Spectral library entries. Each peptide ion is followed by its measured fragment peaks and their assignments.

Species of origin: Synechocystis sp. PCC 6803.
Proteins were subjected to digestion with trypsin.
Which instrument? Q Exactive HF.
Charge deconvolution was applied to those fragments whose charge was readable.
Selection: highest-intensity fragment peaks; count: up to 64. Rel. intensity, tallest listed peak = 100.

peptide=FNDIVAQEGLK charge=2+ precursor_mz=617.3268
103.04	3	?
105.03	11	?
107.05	6	?
107.53	3	?
108.85	3	?
109.07	6	?
111.04	3	?
116.80	3	?
117.39	3	?
119.97	4	?
120.08	100	immonium F
123.08	26	?
123.39	3	?
127.08	5	?
129.10	3	y1-H2O+
133.09	15	?
134.99	5	?
136.08	4	?
141.05	10	?
147.11	3	y1+
150.99	4	?
151.08	3	?
181.74	3	?
184.98	5	?
203.79	3	?
217.10	17	?
226.95	5	?
230.08	8	int. ND
234.12	10	a2+
245.09	15	b2-NH3+
262.12	26	b2+
285.86	3	?
299.17	3	int. VAQ
312.91	3	?
317.22	12	y3+
319.82	3	?
330.24	3	?
332.83	3	?
335.43	4	?
343.16	7	int. NDI
354.86	3	?
360.12	6	b3-NH3+
377.14	72	b3+
390.21	5	?
445.21	22	?
446.26	8	y4+
459.79	3	?
462.24	3	?
464.34	3	?
488.90	3	?
517.65	3	?
557.29	5	y5-NH3+
572.62	6	?
574.32	6	y5+
623.89	4	?
645.36	57	y6+
705.68	3	?
705.71	5	?
744.42	82	y7+
764.75	4	?
857.51	13	y8+
972.53	30	y9+
1086.57	5	y10+
1226.29	5	?
Posterior probability: 0.99

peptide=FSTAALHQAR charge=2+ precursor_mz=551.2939
107.05	4	?
110.07	18	immonium H
120.08	92	immonium F
127.09	8	?
129.10	39	?
130.09	5	?
131.15	4	?
136.08	25	?
143.12	12	?
145.10	8	int. TA-CO
162.09	10	?
165.56	4	?
167.87	4	?
173.09	5	int. TA
175.12	14	y1+
189.10	7	?
207.11	43	a2+
214.04	37	?
214.04	43	?
217.10	13	b2-H2O+
225.20	4	?
226.12	4	int. TAA-H2O
227.09	4	?
234.27	4	?
235.11	18	b2+
242.11	8	int. STA-H2O
243.93	4	?
244.13	14	int. TAA
246.16	8	y2+
260.12	5	int. STA
262.14	5	?
266.12	4	int. HQ
279.76	5	?
300.13	5	?
303.62	6	?
307.92	4	?
310.45	4	?
315.34	4	?
318.14	19	b3-H2O+
331.16	11	int. STAA
355.07	7	?
374.21	22	y3+
389.18	7	b4-H2O+
407.19	6	b4+
425.24	4	y8-H2O++
477.76	8	y9++
511.27	100	y4+
555.06	4	?
607.22	4	?
624.36	56	y5+
659.63	4	?
674.06	4	?
695.39	67	y6+
716.11	5	?
728.80	4	?
745.01	5	?
766.43	57	y7+
768.05	5	?
867.48	48	y8+
954.51	6	y9+
1009.01	5	?
1082.84	7	?
1101.58	10	precursor+
1114.79	5	?
Posterior probability: 0.99

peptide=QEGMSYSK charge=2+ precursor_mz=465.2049
101.07	15	a1+
101.08	4	?
102.06	5	immonium E
104.05	10	immonium M
107.05	7	?
110.07	9	?
113.07	13	?
129.07	10	?
129.10	50	y1-H2O+
130.09	35	y1-NH3+
132.09	4	?
136.08	30	immonium Y
144.09	7	?
147.11	50	y1+
159.09	5	?
161.07	11	int. GM-CO
167.08	9	?
176.97	6	?
189.07	6	int. GM
195.08	29	?
199.11	4	?
201.07	4	?
212.10	21	?
213.09	26	?
215.32	4	?
215.32	11	?
216.13	15	y2-H2O+
218.14	4	?
220.96	5	?
223.07	6	?
223.11	8	int. SY-CO
229.10	6	?
230.11	17	a2+
234.14	72	y2+
240.10	17	b2-H2O+
241.08	40	b2-NH3+
245.15	11	?
251.10	7	int. SY
276.10	5	int. GMS
298.10	21	b3-NH3+
335.13	5	?
338.13	5	int. SYS
353.14	31	?
362.03	3	?
397.21	28	y3+
400.16	4	?
428.16	9	b4-H2O+
484.24	100	y4+
497.18	12	?
498.16	4	?
515.19	11	b5-H2O+
615.28	15	y5+
632.25	3	?
650.26	6	?
654.29	5	y6-H2O+
660.24	12	?
672.30	87	y6+
678.25	13	b6-H2O+
747.28	8	?
765.29	10	b7-H2O+
783.30	4	b7+
801.34	9	y7+
893.38	7	?
911.39	68	?
Posterior probability: 0.99

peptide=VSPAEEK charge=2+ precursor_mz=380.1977
102.07	1	?
110.07	2	?
111.09	3	?
114.07	2	?
114.09	2	?
115.06	2	?
129.10	6	y1-H2O+
130.09	2	y1-NH3+
132.09	2	?
133.99	4	?
138.08	1	?
141.10	7	?
143.09	1	?
144.09	4	?
145.07	2	?
147.11	5	y1+
150.99	3	?
156.09	1	?
157.07	1	?
157.10	2	?
159.11	39	a2+
169.10	8	b2-H2O+
175.12	2	?
185.11	1	?
186.10	1	?
187.09	1	?
187.11	26	b2+
201.09	1	int. AE
205.92	3	?
213.84	2	?
216.12	2	?
217.10	1	?
240.13	1	?
254.08	1	?
257.15	1	?
258.14	5	y2-H2O+
259.09	2	int. EE
276.16	10	y2+
298.14	10	int. PAE
330.13	1	int. AEE
330.66	1	y6++
362.82	1	?
385.17	1	int. SPAE
387.19	8	y3-H2O+
399.19	1	?
405.20	5	y3+
427.18	10	int. PAEE
445.19	4	?
476.23	15	y4+
514.21	1	?
555.28	3	y5-H2O+
573.29	100	y5+
642.31	1	y6-H2O+
660.32	17	y6+
670.30	2	?
Posterior probability: 0.99

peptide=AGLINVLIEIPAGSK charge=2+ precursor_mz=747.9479
111.04	3	?
113.06	4	?
120.08	10	?
131.07	4	?
133.09	34	?
155.07	3	?
177.11	10	?
186.12	3	int. NV-CO
197.13	7	?
199.18	6	int. LI-CO
213.74	8	?
214.12	6	int. NV
227.17	4	int. LI
227.20	5	?
228.13	9	int. IN
242.15	45	b3+
255.23	3	?
288.07	3	?
291.17	6	y3+
296.20	4	?
311.17	4	?
327.20	11	int. INV
327.24	13	a4+
332.09	4	?
339.17	6	?
341.22	3	int. LIN
342.18	3	?
355.23	8	b4+
356.19	5	?
356.22	7	int. LIE
376.12	4	?
395.26	3	?
410.24	6	?
420.14	3	?
424.25	7	?
438.23	9	?
440.28	5	int. LINV
441.24	7	y5-H2O+
452.25	14	b5-NH3+
455.26	7	?
459.26	100	y5+
469.28	4	b5+
523.32	10	?
540.35	5	a6+
551.32	13	b6-NH3+
568.34	16	b6+
569.33	7	?
572.34	20	y6+
589.37	6	?
664.40	4	b7-NH3+
681.43	5	b7+
682.41	3	?
683.37	3	y7-H2O+
701.38	28	y7+
702.45	4	?
814.47	42	y8+
926.50	3	?
927.55	66	y9+
1026.62	17	y10+
1138.54	4	?
1140.66	32	y11+
1182.56	3	?
1226.59	3	?
1253.74	3	y12+
Posterior probability: 0.99